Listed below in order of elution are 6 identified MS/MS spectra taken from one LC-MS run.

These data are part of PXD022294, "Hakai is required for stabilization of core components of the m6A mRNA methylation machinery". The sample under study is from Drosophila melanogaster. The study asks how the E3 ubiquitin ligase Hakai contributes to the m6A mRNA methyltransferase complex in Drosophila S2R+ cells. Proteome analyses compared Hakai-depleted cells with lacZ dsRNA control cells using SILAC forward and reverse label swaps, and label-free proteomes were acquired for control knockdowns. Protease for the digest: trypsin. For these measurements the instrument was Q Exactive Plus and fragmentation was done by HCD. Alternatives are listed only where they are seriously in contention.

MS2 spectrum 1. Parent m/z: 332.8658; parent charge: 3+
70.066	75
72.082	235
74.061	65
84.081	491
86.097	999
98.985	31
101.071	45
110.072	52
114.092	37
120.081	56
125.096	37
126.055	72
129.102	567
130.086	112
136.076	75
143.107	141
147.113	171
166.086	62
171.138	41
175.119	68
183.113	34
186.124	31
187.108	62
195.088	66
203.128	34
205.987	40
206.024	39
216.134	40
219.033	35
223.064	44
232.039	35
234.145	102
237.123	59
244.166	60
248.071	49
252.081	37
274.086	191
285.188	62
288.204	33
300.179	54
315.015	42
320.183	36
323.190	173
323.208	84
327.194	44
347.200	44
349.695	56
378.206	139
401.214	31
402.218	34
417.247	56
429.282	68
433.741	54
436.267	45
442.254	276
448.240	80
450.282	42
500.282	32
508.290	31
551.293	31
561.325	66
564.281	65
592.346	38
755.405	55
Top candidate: IKGHIDVSK, 99%
Mods: none | Chemical formula: C44H77N13O13 | Calculated mass: 995.5764 Da | Explained intensity: 62% | Protein match: Nucleosome-remodeling factor subunit NURF301 (E(bx), Q9W0T1) | Position in protein: 833-841
Ions assigned: 72.082 is imm(V), 74.061 is y1 2+, 84.081 is imm(K-NH3), 86.097 is imm(L/I), 110.072 is imm(H), 129.102 is y1-H2O, 130.086 is y1-NH3, 147.113 is y1, 186.124 is internal-KG, 187.108 is internal-VS, 195.088 is internal-GH, 216.134 is y2-H2O, 234.145 is y2, 327.194 is precursor-NH3 3+, 349.695 is y6 2+, 378.206 is y7 2+, 433.741 is y8-NH3 2+, 436.267 is b4, 442.254 is y8 2+, 448.240 is y4, 561.325 is y5, 755.405 is y7

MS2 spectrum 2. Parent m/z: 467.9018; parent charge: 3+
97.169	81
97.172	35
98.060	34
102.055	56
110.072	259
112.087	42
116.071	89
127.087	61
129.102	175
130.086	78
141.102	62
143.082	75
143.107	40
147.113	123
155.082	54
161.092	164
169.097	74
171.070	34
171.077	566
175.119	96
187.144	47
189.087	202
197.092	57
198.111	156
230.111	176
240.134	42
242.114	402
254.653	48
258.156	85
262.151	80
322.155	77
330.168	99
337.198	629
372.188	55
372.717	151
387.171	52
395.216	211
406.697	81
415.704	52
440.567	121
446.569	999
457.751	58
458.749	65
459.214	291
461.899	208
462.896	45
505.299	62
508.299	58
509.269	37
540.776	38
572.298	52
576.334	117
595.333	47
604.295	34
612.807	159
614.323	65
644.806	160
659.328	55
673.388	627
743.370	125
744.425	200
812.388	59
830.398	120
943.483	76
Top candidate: LTRENESLHM(ox)R, 99%
Mods: oxidation on M10 | Chemical formula: C56H96N20O20S | Calculated mass: 1400.6830 Da | Explained intensity: 46% | Protein match: Nucleoprotein TPR (Mgtor, A1Z8P9) | Position in protein: 1605-1615
Ions assigned: 102.055 is imm(E), 110.072 is imm(H), 112.087 is imm(R-NH3), 175.119 is y1, 187.144 is a2, 198.111 is y3-CH4SO 2+, 230.111 is y3 2+, 258.156 is y2-CH4SO, 322.155 is y2, 330.168 is y5 2+, 372.188 is b6 2+, 395.216 is y3-CH4SO, 406.697 is b7-H2O 2+, 415.704 is b7 2+, 446.569 is precursor-CH4SO 3+, 459.214 is y3, 461.899 is precursor-H2O 3+, 508.299 is y4-CH4SO, 540.776 is b9 2+, 572.298 is y4, 595.333 is y5-CH4SO, 612.807 is y10-CH4SO 2+, 614.323 is b5, 644.806 is y10 2+, 659.328 is y5, 743.370 is b6, 812.388 is b7-H2O, 830.398 is b7, 943.483 is b8
Likely also present: STAPAASTVK (2+), giving 147.113 is y1, 189.087 is b2, 505.299 is y5, 576.334 is y6, 673.388 is y7, 744.425 is y8

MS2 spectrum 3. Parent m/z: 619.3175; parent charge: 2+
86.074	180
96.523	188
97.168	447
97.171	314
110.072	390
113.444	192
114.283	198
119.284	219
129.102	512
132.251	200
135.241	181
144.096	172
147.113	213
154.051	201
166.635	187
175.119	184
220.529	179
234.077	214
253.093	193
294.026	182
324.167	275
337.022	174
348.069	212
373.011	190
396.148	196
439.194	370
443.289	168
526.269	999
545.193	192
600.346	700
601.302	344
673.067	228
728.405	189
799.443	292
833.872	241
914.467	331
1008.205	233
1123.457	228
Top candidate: SVHDAQPQISR, 99%
Mods: none | Chemical formula: C51H84N18O18 | Calculated mass: 1236.6211 Da | Explained intensity: 36% | Protein match: Homeotic protein female sterile (fs(1)h, P13709) | Position in protein: 1963-1973
Ions assigned: 110.072 is imm(H), 175.119 is y1, 324.167 is b3, 439.194 is b4, 526.269 is y9 2+, 600.346 is y5, 728.405 is y6, 799.443 is y7, 914.467 is y8

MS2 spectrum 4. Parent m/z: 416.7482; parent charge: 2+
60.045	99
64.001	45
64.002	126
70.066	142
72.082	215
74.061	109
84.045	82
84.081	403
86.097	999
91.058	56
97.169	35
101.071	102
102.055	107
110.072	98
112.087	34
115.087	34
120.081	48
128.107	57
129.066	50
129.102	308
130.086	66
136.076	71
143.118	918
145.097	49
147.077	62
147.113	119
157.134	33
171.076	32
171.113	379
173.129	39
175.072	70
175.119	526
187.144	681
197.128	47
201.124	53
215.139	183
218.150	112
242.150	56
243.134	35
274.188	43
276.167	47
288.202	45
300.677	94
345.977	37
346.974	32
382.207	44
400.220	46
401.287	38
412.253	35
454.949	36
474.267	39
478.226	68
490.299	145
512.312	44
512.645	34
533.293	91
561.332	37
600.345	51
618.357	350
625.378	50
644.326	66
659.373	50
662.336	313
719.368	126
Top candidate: TIQTLTR, 85%
Mods: none | Chemical formula: C35H65N11O12 | Calculated mass: 831.4814 Da | Explained intensity: 40%
Ions assigned: 74.061 is a1, 84.045 is imm(Q-NH3), 86.097 is imm(L/I), 101.071 is imm(Q), 112.087 is imm(R-NH3), 175.119 is y1, 187.144 is a2, 197.128 is b2-H2O, 215.139 is b2, 276.167 is y2, 300.677 is y5-H2O 2+, 490.299 is y4, 600.345 is y5-H2O, 618.357 is y5

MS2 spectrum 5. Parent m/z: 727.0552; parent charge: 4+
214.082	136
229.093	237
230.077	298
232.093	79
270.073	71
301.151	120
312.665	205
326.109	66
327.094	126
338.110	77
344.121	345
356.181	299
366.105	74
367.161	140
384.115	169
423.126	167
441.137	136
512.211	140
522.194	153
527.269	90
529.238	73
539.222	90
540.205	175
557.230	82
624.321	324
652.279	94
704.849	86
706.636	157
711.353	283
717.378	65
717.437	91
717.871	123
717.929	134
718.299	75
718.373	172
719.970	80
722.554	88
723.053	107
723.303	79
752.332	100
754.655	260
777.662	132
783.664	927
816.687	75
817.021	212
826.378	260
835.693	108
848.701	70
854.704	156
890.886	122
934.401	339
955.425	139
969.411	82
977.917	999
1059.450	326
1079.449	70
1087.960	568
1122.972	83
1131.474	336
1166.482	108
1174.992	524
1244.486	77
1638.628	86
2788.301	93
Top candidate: GGNDGGVSSGYSSNYRDNYEDSPSHQR, 99%
Mods: none | Chemical formula: C117H169N39O49 | Calculated mass: 2904.1931 Da | Explained intensity: 80%
Ions assigned: 214.082 is internal-SSG-H2O, 229.093 is b3, 230.077 is internal-ND, 232.093 is internal-SSG, 301.151 is internal-GGVS, 312.665 is y5 2+, 326.109 is b4-H2O, 327.094 is b4-NH3, 344.121 is b4, 356.181 is y6 2+, 384.115 is b5-NH3, 441.137 is b6-NH3, 527.269 is y4, 529.238 is a7, 539.222 is b7-H2O, 540.205 is b7-NH3, 557.230 is b7, 624.321 is y5, 652.279 is y16 3+, 706.636 is y17 3+, 711.353 is y6, 722.554 is precursor-H2O 4+, 752.332 is y12 2+, 754.655 is y19 3+, 783.664 is y20 3+, 816.687 is y21 3+, 817.021 is y21 3+ M+1, 826.378 is y7, 835.693 is y22 3+, 854.704 is y23 3+, 890.886 is y14 2+, 934.401 is y15 2+, 955.425 is y8, 969.411 is y16-NH3 2+, 977.917 is y16 2+, 1059.450 is y17 2+, 1079.449 is y18-NH3 2+, 1087.960 is y18 2+, 1122.972 is y19-NH3 2+, 1131.474 is y19 2+, 1166.482 is y20-NH3 2+, 1174.992 is y20 2+

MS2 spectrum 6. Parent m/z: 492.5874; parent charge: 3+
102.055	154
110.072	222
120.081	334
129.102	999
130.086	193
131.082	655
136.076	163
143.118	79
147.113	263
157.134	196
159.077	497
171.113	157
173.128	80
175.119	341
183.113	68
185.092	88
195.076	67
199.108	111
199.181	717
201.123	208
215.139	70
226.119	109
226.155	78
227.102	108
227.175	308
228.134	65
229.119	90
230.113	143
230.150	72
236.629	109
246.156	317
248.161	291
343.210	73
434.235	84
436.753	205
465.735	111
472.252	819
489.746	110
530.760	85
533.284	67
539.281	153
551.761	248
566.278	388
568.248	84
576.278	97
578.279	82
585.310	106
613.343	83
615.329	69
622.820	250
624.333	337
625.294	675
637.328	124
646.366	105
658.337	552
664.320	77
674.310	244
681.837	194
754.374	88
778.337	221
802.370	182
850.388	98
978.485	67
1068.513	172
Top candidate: ILFGDKQSDPEAR, 99%
Mods: none | Chemical formula: C64H102N18O22 | Calculated mass: 1474.7416 Da | Explained intensity: 35% | Protein match: Protein suppressor of sable (su(sable), P22293) | Position in protein: 754-766
Ions assigned: 102.055 is imm(E), 120.081 is imm(F), 175.119 is y1, 199.181 is a2, 227.175 is b2, 236.629 is y4 2+, 246.156 is y2, 465.735 is y8 2+, 472.252 is y4, 551.761 is y10 2+, 625.294 is y11 2+, 674.310 is y6, 681.837 is y12 2+, 802.370 is y7